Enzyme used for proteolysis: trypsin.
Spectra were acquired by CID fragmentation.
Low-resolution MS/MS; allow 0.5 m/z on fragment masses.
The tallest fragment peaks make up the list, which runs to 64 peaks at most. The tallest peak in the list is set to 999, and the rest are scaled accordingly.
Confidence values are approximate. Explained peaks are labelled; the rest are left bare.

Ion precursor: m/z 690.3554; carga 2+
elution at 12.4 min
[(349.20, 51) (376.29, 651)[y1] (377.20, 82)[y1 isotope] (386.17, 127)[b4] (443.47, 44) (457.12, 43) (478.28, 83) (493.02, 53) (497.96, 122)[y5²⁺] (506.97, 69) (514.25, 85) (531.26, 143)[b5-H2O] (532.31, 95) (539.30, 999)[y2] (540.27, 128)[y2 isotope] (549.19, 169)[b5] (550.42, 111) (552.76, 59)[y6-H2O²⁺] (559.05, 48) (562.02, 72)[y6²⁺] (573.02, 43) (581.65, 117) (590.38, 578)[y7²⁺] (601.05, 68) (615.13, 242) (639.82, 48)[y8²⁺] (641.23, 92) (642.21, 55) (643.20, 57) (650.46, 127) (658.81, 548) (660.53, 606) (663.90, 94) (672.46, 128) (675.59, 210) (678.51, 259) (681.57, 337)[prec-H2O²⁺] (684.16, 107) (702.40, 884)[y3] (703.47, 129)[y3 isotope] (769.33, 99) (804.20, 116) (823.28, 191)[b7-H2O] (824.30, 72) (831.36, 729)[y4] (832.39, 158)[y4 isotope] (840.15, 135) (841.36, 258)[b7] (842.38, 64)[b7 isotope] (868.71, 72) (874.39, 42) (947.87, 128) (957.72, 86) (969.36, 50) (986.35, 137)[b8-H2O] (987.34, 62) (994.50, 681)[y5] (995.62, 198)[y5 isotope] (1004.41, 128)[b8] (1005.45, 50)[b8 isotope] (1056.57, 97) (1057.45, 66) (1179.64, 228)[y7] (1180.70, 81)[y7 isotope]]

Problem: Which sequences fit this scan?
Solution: TVGQYEYYK(tmt) - 99%

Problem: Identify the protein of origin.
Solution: Ephrin-B2 (EFNB2, P52799), residues 69 to 77.

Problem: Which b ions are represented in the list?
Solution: b4, b5, b7 and b8.

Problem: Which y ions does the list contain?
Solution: y1, y2, y3, y4, y5, y6, y7 and y8.